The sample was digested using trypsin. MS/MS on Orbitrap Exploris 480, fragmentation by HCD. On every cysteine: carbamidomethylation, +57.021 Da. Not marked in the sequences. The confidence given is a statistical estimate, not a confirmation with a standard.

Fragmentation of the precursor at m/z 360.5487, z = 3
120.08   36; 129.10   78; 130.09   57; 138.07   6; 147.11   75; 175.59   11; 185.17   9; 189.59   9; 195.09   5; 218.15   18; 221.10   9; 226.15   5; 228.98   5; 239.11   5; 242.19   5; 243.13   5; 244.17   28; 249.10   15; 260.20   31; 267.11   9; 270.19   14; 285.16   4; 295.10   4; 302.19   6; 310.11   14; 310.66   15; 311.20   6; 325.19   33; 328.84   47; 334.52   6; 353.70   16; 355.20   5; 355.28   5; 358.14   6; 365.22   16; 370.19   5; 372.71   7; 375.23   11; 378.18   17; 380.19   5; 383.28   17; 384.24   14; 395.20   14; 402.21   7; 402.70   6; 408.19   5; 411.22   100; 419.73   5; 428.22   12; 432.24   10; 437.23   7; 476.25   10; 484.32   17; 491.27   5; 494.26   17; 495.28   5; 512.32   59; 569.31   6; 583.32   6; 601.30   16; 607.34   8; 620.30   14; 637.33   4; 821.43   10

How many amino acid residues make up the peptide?
It has 9 residues.

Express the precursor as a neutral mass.
M = (m/z − 1.00728) × 3 = 1078.624 Da.

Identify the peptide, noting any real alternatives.
1. RLNITTHPK (confidence 99%)

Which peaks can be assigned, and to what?
y1-H2O 129.10 | y1 147.11 | y1-NH3 130.09 | y2 244.17 | b3 384.24 | b2 270.19 | y5 583.32 | y2-H2O 226.15

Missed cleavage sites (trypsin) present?
1: after R1.

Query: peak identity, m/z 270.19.
The peak at m/z 270.19 is assigned to b2, which represents the first 2 residues (RL), charge 1+.

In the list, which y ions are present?
y1, y2 and y5.

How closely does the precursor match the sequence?
The mass error is -0.4 ppm, as the calculated m/z is 360.5489.